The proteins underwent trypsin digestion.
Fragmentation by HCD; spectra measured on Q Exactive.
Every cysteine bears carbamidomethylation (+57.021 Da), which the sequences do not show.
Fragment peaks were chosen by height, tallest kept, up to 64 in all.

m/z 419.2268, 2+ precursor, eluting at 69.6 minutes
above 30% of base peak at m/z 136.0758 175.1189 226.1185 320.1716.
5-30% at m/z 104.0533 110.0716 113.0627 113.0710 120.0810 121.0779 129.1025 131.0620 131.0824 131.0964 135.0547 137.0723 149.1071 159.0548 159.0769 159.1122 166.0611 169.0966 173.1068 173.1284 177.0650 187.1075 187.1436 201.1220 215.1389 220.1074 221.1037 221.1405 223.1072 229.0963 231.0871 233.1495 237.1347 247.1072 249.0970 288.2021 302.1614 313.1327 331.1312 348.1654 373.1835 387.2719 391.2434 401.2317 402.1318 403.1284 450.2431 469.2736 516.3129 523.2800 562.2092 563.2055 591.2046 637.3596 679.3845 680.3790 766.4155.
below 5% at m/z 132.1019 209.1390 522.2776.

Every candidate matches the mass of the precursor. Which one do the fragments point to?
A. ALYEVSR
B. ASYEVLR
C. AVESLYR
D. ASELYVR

The answer is B. A count of matched b and y ions gives 2 for A, 7 for B, 2 for C and 4 for D.

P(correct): 99%
Peak labels: 131.0824: a2, 136.0758: immonium Y, 159.0769: b2, 175.1189: y1, 288.2021: y2, 387.2719: y3, 516.3129: y4, 679.3845: y5, 766.4155: y6